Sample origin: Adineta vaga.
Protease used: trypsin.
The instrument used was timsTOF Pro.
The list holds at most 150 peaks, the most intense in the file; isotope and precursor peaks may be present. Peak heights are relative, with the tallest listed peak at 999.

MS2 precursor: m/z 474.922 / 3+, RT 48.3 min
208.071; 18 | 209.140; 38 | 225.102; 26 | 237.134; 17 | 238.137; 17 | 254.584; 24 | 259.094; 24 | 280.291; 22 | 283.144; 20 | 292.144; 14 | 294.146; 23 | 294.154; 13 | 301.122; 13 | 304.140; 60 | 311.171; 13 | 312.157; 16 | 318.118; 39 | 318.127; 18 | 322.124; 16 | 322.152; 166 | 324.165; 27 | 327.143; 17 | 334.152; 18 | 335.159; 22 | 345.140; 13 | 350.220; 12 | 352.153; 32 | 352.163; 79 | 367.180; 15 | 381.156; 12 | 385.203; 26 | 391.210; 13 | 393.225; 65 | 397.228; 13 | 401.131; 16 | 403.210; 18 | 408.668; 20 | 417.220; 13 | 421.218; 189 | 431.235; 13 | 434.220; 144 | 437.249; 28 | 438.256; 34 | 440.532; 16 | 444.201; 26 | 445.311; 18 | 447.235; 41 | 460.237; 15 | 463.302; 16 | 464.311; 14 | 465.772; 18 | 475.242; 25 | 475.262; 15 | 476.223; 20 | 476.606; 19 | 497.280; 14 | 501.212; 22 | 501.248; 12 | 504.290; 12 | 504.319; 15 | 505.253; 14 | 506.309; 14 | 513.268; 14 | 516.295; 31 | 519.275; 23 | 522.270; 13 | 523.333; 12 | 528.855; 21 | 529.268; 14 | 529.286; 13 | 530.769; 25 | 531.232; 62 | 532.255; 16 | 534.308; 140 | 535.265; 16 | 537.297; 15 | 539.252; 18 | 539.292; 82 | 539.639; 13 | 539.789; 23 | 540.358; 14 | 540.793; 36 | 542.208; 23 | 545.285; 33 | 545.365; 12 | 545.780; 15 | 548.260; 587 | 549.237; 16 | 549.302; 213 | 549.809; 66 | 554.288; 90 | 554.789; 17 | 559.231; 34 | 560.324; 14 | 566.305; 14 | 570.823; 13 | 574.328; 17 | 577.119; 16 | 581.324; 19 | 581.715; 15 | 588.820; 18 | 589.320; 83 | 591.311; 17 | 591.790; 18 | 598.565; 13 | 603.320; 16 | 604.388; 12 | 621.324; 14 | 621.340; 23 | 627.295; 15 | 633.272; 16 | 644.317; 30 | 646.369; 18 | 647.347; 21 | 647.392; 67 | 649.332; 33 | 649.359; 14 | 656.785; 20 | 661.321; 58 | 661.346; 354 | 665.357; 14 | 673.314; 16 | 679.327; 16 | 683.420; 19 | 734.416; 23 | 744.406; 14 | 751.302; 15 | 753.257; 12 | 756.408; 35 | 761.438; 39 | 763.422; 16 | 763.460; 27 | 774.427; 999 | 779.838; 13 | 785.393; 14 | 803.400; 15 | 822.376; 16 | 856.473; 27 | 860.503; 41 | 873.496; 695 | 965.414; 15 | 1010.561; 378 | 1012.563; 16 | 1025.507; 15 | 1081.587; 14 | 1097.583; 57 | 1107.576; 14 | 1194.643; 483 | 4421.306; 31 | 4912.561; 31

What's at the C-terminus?
Arginine, written R.

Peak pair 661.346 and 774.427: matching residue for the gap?
The gap comes to 113.081. The residue that fits is leucine or isoleucine (L/I), residue mass 113.084.

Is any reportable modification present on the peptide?
Yes, namely carbamidomethylation on C11.

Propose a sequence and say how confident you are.
DIPSHVLINVC(+57.02)R (0.99)

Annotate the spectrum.
434.220  y3 +VC(+57.02)R
548.260  y4 +N
661.346  y5 +I
774.427  y6 +L
873.496  y7 +V
437.249  y7(2+)
1010.561  y8 +H
1097.583  y9 +S
549.302  y9(2+)
1194.643  y10 +P
649.332  b6
438.256  b8(2+) +LI
318.127  y2-NH3
531.232  y4-NH3
644.317  y5-NH3
856.473  y7-NH3
540.793  y9-NH3(2+)
588.820  y10-H2O(2+)
589.320  y10-NH3(2+)
532.255  b5-H2O
744.406  b7-H2O
621.340  a6
209.140  internal HV-CO
237.134  internal HV
304.140  internal PSH-H2O
322.152  internal PSH
324.165  internal SHV
350.220  internal HVL
421.218  internal PSHV
463.302  internal HVLI
534.308  internal PSHVL
647.392  internal PSHVLI

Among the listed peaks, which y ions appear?
y3, y4, y5, y6, y7, y8, y9 and y10.